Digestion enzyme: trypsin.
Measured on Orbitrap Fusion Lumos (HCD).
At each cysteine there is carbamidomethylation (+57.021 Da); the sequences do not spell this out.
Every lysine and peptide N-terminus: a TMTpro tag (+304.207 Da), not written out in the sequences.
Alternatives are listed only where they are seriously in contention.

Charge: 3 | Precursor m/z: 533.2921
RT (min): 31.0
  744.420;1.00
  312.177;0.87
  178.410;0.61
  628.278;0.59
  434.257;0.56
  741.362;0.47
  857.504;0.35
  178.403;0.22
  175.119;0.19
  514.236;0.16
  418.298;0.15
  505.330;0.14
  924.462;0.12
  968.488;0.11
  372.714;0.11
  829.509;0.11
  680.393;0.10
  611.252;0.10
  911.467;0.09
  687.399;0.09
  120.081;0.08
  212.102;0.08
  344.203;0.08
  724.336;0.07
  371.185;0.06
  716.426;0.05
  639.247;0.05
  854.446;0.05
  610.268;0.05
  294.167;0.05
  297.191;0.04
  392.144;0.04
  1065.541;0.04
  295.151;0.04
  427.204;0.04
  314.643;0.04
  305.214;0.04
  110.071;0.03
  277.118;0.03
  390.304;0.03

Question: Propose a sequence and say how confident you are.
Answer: LDPGGLLNSDHR
Match confidence: 99%

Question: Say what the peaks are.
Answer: 110.071 (H immonium); 175.119 (y_1); 212.102 (internal PGG); 294.167 (y_2-H2O); 295.151 (y_2-NH3); 305.214 (cleaved tag); 312.177 (y_2); 314.643 (y_5 2+); 371.185 (y_6 2+); 390.304 (a_1); 418.298 (b_1); 427.204 (y_3); 505.330 (a_2); 514.236 (y_4); 610.268 (y_5-H2O); 611.252 (y_5-NH3); 628.278 (y_5); 687.399 (b_4); 716.426 (a_5); 724.336 (y_6-NH3); 741.362 (y_6); 744.420 (b_5); 829.509 (a_6); 854.446 (y_7); 857.504 (b_6); 911.467 (y_8); 968.488 (y_9); 1065.541 (y_10)

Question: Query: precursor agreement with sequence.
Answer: Since the calculated m/z is 533.2921, the error works out to 0.0 ppm.

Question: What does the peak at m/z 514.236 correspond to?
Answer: The ion y_4 accounts for m/z 514.236: the last 4 residues (SDHR), charge 1+.